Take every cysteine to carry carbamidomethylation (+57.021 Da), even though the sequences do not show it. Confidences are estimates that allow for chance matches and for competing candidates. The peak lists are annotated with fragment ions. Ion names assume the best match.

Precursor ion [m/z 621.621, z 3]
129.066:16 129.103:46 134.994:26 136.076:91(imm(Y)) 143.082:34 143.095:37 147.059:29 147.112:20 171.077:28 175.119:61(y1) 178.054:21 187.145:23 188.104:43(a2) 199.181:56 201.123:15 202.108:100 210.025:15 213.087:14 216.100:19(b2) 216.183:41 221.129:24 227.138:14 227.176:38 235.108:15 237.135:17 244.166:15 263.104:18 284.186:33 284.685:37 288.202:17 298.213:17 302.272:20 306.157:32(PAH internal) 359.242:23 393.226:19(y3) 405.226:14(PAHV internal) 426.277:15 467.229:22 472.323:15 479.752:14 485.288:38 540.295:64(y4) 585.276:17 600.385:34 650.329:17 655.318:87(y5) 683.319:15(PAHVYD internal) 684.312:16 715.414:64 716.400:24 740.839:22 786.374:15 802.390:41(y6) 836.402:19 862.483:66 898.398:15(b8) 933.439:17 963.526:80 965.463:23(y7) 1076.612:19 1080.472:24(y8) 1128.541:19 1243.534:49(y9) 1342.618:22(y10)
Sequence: NTPAHVYDYFDFFAR, 99%
Modified residues: none; Chemical formula: C89H115N21O24

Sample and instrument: Species: Ectocarpus siliculosus. The sample: strain: Ec32; material: histones from isolated nuclei; extract: acid-extracted histones, SDS-PAGE gel band, protease digest. The peptides result from digestion with trypsin. Spectra were recorded on Q Exactive HF-X using HCD fragmentation.